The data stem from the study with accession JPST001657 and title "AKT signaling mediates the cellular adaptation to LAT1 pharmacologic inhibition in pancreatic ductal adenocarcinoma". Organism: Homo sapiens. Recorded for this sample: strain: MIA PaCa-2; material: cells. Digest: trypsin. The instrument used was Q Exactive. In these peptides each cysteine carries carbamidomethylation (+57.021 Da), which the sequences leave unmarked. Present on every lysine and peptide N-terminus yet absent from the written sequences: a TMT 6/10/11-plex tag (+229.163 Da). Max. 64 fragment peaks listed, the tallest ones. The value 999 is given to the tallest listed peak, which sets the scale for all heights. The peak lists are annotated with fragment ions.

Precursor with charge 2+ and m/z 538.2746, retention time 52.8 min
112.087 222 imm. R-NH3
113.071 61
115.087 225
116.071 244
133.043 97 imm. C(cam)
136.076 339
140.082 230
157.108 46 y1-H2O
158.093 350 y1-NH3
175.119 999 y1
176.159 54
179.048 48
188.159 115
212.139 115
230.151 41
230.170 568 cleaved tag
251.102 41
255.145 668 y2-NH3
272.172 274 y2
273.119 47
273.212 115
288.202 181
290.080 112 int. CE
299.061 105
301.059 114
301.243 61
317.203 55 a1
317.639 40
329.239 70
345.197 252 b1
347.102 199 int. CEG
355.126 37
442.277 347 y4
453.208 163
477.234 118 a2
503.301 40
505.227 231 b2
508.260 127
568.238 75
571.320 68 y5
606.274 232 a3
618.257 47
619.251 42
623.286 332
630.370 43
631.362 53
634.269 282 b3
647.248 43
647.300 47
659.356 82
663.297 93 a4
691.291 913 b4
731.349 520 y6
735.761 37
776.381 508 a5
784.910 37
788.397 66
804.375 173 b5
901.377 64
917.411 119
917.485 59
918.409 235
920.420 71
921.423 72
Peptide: DCEGLPR [99%]
Chemical formula: C41[13C]4H75N12[15N]O15S | Monoisotopic mass: 1074.5331 Da | Precursor mass error: +1.5 ppm | Backbone bonds with an ion: 6 of 6 | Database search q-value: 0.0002 | Protein: 5'-3' exoribonuclease 2 (XRN2, Q9H0D6) | Protein positions: 275-281 | Organism: Homo sapiens | Residues whose order the peaks leave open: none